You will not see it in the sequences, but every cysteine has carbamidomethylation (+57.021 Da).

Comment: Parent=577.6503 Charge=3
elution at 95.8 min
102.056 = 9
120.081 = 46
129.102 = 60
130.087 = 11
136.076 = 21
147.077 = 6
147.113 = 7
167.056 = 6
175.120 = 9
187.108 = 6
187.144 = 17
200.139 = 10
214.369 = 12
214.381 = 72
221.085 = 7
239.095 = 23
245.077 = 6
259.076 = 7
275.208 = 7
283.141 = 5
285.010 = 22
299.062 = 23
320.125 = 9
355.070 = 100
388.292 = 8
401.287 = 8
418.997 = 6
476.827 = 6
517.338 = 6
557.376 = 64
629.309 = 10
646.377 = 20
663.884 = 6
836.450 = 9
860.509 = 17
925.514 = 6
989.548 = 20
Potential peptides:
  AKM[Oxidation]PNALETIEELKK (confidence 99%)
Error: +0.4 ppm; Matched intensity: 27%
Marked peaks:
102.056 = 9 = immonium E
120.081 = 46 = n/a
129.102 = 60 = y1-H2O
130.087 = 11 = y1-NH3
136.076 = 21 = n/a
147.077 = 6 = n/a
147.113 = 7 = y1
167.056 = 6 = n/a
175.120 = 9 = n/a
187.108 = 6 = n/a
187.144 = 17 = n/a
200.139 = 10 = b2
214.369 = 12 = n/a
214.381 = 72 = n/a
221.085 = 7 = n/a
239.095 = 23 = n/a
245.077 = 6 = n/a
259.076 = 7 = n/a
275.208 = 7 = y2
283.141 = 5 = n/a
285.010 = 22 = n/a
299.062 = 23 = n/a
320.125 = 9 = n/a
355.070 = 100 = n/a
388.292 = 8 = y3
401.287 = 8 = n/a
418.997 = 6 = n/a
476.827 = 6 = n/a
517.338 = 6 = y4
557.376 = 64 = n/a
629.309 = 10 = b6
646.377 = 20 = y5
663.884 = 6 = n/a
836.450 = 9 = n/a
860.509 = 17 = y7
925.514 = 6 = n/a
989.548 = 20 = y8

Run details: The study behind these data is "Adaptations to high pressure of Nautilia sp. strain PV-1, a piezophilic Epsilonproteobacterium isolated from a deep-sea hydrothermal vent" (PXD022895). In terms of species, the sample is from Nautilia sp. PV-1. The protease here was trypsin. Instrument: Q Exactive HF.